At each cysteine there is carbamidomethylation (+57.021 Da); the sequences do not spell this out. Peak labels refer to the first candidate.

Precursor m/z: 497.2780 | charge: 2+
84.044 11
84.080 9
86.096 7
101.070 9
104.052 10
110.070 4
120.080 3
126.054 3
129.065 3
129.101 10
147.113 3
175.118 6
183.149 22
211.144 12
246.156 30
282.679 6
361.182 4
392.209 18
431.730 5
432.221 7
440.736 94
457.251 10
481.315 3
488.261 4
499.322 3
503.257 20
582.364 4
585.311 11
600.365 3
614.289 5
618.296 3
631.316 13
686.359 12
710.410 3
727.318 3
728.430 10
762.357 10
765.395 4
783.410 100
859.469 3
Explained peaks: 175.118: y1, 457.251: y5, 585.311: y7, 686.359: y8, 783.410: y9, 392.209: y9(2+), 440.736: y10(2+), 211.144: b2, 765.395: y9-H2O, 431.730: y10-H2O(2+), 432.221: y10-NH3(2+), 183.149: a2, 101.070: GA-CO internal, 129.065: GA internal, 86.096: imm(L/I)
Suggested sequence: LPPTGAPAGGR
ID confidence: 99%
Precursor error: +1.1 ppm | Organism: Toxoplasma gondii | Order taken from the database: G5-A6, P7-G10

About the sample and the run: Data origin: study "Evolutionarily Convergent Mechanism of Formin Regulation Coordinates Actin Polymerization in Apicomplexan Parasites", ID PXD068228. Species of origin: Toxoplasma gondii ME49. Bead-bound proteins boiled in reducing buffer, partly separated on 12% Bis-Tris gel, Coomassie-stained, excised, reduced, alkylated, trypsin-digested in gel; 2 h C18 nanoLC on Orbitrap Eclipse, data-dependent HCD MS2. Recorded for this sample: strain: ME49; extract: in-gel tryptic digest. The proteins underwent trypsin digestion. Instrument = Orbitrap Eclipse.